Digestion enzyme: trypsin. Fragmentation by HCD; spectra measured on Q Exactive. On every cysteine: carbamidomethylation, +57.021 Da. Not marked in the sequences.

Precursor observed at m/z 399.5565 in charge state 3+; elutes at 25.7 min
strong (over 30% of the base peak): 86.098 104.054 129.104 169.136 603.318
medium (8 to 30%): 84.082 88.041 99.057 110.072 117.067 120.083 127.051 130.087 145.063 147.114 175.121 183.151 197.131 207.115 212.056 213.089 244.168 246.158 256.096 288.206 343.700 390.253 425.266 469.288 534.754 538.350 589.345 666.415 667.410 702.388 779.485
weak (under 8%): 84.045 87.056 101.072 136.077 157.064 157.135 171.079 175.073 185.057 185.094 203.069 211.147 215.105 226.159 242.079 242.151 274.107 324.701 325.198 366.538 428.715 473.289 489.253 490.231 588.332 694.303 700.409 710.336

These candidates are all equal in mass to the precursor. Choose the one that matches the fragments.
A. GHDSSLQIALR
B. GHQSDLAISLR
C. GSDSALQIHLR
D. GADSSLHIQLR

The answer is GSDSALQIHLR, option C. The b and y ion matches total 2 for A, 2 for B, 8 for C and 5 for D.

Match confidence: near certain
Peak identities: y1 at 175.121 | y2 at 288.206 | y3 at 425.266 | y4 at 538.350 | y5 at 666.415 | y6^2 at 390.253 | y8^2 at 469.288 | b2 at 145.063 | y5-NH3^2 at 325.198 | b2-H2O at 127.051 | b3-H2O at 242.079 | a2 at 117.067 | internal-DSA-H2O at 256.096 | internal-DSA at 274.107 | imm Q-NH3 at 84.045 | imm L/I at 86.098 | imm D at 88.041 | imm Q at 101.072 | imm H at 110.072